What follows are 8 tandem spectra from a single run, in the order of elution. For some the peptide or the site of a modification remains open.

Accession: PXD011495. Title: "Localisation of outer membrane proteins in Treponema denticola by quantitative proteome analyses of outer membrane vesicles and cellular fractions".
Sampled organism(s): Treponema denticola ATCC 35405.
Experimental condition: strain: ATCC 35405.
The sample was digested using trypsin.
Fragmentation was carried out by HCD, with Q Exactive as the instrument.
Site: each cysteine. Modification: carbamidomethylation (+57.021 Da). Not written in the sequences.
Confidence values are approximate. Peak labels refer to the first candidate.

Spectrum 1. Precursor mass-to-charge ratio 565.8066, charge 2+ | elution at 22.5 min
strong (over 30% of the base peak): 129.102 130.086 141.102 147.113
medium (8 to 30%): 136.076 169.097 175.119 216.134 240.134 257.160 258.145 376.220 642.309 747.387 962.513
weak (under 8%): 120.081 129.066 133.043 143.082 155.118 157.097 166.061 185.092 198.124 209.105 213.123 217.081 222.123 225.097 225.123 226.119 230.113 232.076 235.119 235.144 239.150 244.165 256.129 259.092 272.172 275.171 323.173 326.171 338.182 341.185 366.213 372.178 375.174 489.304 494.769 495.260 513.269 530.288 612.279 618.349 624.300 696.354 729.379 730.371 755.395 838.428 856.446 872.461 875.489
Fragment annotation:
ion	m/z
y1 +K	147.113
y2 +Q	275.171
y3 +T	376.220
y4 +L	489.304
y5 +E	618.349
y6 +E	747.387
y7 +K	875.489
y8 +S	962.513
b2 +(+26.02)-AA	169.097
b3 +S	256.129
b5 +KE	513.269
b6 +E	642.309
b7 +L	755.395
b8 +T	856.446
y1-18	129.102
y1-17	130.086
y2-18	257.160
y2-17	258.145
y6-18	729.379
y6-17	730.371
b4-18	366.213
b5-18	495.260
b6-18	624.300
b8-18	838.428
a2	141.102
int(SK-18)	198.124
int(SK)	216.134
int(TQ)	230.113
int(EE)	259.092
int(EEL)	372.178
Proposed sequence: (+26.02)-AASKEELTQK [strong, 85%]; else other [very weak, 15%]
Mods: an acetaldehyde adduct on the N-terminus; Monoisotopic mass: 1129.5979 Da; Share of listed intensity explained: 74%; Bonds covered: 8 of 9

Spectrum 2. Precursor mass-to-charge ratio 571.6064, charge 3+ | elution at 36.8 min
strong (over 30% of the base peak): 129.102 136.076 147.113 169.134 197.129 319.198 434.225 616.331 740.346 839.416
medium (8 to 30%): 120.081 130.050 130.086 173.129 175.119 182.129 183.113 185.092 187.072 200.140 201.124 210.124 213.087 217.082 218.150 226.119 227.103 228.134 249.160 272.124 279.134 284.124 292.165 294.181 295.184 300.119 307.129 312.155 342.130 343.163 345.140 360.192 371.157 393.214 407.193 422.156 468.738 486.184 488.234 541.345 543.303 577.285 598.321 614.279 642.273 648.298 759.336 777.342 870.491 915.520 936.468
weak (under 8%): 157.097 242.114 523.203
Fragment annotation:
ion	m/z
y1 +K	147.113
y2 +A	218.150
y3 +T	319.198
y4 +D	434.225
y5 +E(+14.02)	577.285
y6 +Y	740.346
y7 +V	839.416
y8 +P	936.468
y8(2+)	468.738
b2 +YK	292.165
b3 +D	407.193
b6 +PSG	648.298
b7 +E	777.342
y1-18	129.102
y1-17	130.086
y2-18	200.140
y2-17	201.124
b7-18	759.336
int(PSG)	242.114
int(GEP)	284.124
int(DPS)	300.119
int(PVY)	360.192
int(PSGE)	371.157
int(YE(+14.02)D)	422.156
int(YE(+14.02)DT)	523.203
immonium Y	136.076
Proposed sequence: YKDPSGEPVYE(+14.02)DTAK [strong, 90%]
Mods: methylation on E11; Monoisotopic mass: 1711.7941 Da; Share of listed intensity explained: 54%; Bonds covered: 11 of 14

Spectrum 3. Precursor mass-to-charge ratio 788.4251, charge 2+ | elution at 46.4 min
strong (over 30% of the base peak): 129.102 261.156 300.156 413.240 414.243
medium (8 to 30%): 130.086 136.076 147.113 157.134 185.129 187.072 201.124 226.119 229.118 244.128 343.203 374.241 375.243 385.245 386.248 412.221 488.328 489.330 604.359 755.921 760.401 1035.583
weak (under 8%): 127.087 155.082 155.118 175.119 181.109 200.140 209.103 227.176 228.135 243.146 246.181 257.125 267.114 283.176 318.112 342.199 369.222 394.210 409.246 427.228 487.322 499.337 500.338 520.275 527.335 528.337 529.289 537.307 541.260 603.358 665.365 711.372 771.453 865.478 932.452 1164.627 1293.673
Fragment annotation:
ion	m/z
y1 +K	147.113
y2 +V	246.181
y3 +Y	409.246
y4 +Q	537.307
y5 +Q	665.365
y7 +TV	865.478
y9 +GI	1035.583
y10 +E	1164.627
y11 +E	1293.673
b2 +(+26.02)-GA	155.082
b3 +K	283.176
b4 +E	412.221
b5 +E	541.260
b7 +GI	711.372
b10(2+) +TVQ	520.275
y1-18	129.102
y1-17	130.086
b4-18	394.210
a2	127.087
immonium Y	136.076
Proposed sequence: (+26.02)-GAKEEGITVQQYVK [strong, 85%]; else other [very weak, 15%]
Mods: an acetaldehyde adduct on the N-terminus; Monoisotopic mass: 1574.8304 Da; Share of listed intensity explained: 26%; Bonds covered: 10 of 13

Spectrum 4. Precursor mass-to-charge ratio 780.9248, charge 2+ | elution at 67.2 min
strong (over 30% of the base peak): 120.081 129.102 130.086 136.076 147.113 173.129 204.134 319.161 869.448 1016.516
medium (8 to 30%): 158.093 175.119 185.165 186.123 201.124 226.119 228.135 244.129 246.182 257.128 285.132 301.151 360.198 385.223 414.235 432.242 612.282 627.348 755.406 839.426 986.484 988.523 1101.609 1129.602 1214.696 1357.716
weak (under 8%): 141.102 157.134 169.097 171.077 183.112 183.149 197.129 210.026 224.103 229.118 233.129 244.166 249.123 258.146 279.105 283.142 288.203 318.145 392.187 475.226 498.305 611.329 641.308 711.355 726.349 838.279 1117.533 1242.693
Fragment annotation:
ion	m/z
y1 +K	147.113
y2 +G	204.134
y3 +N(+0.98)	319.161
y4 +I	432.242
b3 +RID	385.223
b4 +L	498.305
b5 +E	627.348
b6 +Q	755.406
b7 +N	869.448
b8 +F	1016.516
b9 +I	1129.602
b10 +I	1242.693
b11 +N(+0.98)	1357.716
y1-18	129.102
y1-17	130.086
y2-18	186.123
y3-18	301.151
y4-18	414.235
a8	988.523
a9	1101.609
a10	1214.696
int(ID-28)	201.124
int(ID)	229.118
immonium F	120.081
Proposed sequence: RIDLEQNFIIN(+0.98)GK [very strong, 99%]
Mods: deamidation on N11; Monoisotopic mass: 1559.8308 Da; Share of listed intensity explained: 62%; Bonds covered: 10 of 12

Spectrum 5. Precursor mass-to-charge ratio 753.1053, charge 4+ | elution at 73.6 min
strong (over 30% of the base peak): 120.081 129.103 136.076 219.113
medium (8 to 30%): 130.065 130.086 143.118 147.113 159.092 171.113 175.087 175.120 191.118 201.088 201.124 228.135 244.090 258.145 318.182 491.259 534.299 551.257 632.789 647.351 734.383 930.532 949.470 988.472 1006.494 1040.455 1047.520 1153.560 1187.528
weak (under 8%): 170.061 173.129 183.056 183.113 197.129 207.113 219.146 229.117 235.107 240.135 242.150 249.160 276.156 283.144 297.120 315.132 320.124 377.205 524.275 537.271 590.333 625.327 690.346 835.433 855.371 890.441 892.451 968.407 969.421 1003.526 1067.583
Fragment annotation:
ion	m/z
y1 +R	175.120
y5	491.259
y6 +V	590.333
y7 +G	647.351
y8 +S	734.383
y9 +T	835.433
y10 +G	892.451
y11 +G	949.470
y12 +G	1006.494
y13 +F	1153.560
b9(2+)	551.257
b10(2+) +Y	632.789
y12-18	988.472
int(VSA-18)	240.135
int(VSA)	258.145
int(NEA-18)	297.120
int(NEA)	315.132
immonium F	120.081
immonium Y	136.076
Proposed sequence: HSKDEIM(+15.99)MLYLNEAYFGGGTSGVSAASR selected as M+2 [weak, 45%]; else HSKDEIMM(+15.99)LYLNEAYFGGGTSGVSAASR selected as M+2 [weak, 40%]; else other [very weak, 15%]

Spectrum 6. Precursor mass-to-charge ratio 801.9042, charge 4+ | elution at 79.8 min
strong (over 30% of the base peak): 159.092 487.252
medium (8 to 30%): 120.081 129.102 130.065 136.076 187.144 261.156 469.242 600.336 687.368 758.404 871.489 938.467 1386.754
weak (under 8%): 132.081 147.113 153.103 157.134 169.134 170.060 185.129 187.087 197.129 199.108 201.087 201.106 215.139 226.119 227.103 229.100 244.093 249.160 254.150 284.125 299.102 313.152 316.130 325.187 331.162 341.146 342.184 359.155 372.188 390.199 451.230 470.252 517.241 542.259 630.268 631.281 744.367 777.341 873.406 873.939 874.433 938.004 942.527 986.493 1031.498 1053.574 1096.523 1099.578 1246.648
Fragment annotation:
ion	m/z
y1 +K	147.113
y3 +GG	261.156
y4 +E	390.199
y5 +P	487.252
y6 +I	600.336
y7 +S	687.368
y8 +A	758.404
y9 +L	871.489
y10 +A	942.527
b3 +SDK	331.162
b4 +W	517.241
b5 +N	631.281
b6 +I	744.367
b7 +E	873.406
b8 +L	986.493
b9 +L	1099.578
b10 +F	1246.648
b14(2+)	873.939
b15(2+) +E	938.467
b16(2+) +W	1031.498
y1-18	129.102
y4-18	372.188
y4-17(2+)	187.087
y5-18	469.242
b3-18	313.152
int(AL-28)	157.134
int(AL)	185.129
int(PE-28)	199.108
int(EA)	201.087
int(PE)	227.103
int(NE)	244.093
int(PEG)	284.125
int(EW)	316.130
int(PEGG)	341.146
immonium F	120.081
immonium W	159.092
b14(2+) 13C	874.433
Proposed sequence: SDKWNIELLFKNEEEWEAALASIPEGGK selected as M+1 [very strong, 99%]
Mods: none; Monoisotopic mass: 3202.5823 Da; Share of listed intensity explained: 73%; Bonds covered: 20 of 27

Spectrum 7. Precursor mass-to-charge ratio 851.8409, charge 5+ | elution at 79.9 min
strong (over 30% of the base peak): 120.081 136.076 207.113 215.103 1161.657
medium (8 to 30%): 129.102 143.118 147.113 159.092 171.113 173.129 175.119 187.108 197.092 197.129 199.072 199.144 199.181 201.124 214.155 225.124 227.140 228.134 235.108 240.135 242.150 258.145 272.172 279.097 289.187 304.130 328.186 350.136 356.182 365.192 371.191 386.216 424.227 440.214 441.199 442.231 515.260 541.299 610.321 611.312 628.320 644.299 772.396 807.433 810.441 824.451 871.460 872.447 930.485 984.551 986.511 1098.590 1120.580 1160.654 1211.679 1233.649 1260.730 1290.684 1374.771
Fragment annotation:
ion	m/z
y1 +R	175.119
y2 +P	272.172
y3 +N	386.216
y4 +E	515.260
y5 +E	644.299
y6 +K	772.396
y7 +V	871.460
y8 +L	984.551
y9 +N	1098.590
y10 +I	1211.679
y14(2+)	824.451
y16(2+) +PD	930.485
y21(2+)	1233.649
b2 +QL	242.150
b3 +E	371.191
b2-17	225.124
b4-18	440.214
b4-17	441.199
b6-18	610.321
b6-17	611.312
b8-18	810.441
a2	214.155
int(IG-28)	143.118
int(IG)	171.113
int(SI-28)	173.129
int(SI)	201.124
int(SF-28)	207.113
int(LN)	228.134
int(SF)	235.108
int(KE-18)	240.135
int(KE)	258.145
int(DY)	279.097
int(SFD)	350.136
int(LNH)	365.192
immonium F	120.081
immonium Y	136.076
Proposed sequence: QLESIGLSFSSFDYVILNHLEPDHADLINLVKEENPR selected as M+3 [strong, 85%]; else other [very weak, 15%]
Mods: none; Monoisotopic mass: 4251.1488 Da; Share of listed intensity explained: 59%; Bonds covered: 15 of 36

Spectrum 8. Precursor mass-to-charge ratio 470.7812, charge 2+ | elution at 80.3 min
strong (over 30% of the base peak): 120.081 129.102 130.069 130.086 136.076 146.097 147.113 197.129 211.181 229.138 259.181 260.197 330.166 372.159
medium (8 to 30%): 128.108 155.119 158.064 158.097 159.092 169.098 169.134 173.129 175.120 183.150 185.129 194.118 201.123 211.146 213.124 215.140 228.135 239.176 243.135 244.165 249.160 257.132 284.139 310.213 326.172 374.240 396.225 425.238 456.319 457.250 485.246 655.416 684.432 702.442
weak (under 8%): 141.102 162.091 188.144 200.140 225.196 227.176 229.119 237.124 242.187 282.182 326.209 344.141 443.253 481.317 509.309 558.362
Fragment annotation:
ion	m/z
y1 +K	147.113
y2 +I	260.197
y4 +PV	456.319
y6 +DL	684.432
b1 +(+26.02)-M	158.064
b2 +V	257.132
b3 +D	372.159
b4 +L	485.246
y1-18	129.102
y1-17	130.086
y2-18	242.187
a1	130.069
a2	229.138
a4	457.250
int(LPV)	310.213
int(DLP)	326.172
int(VDLP)	425.238
Proposed sequence: (+26.02)-MVDLPVIK [strong, 90%]
Mods: an acetaldehyde adduct on the N-terminus; Monoisotopic mass: 939.5463 Da; Share of listed intensity explained: 40%; Bonds covered: 6 of 7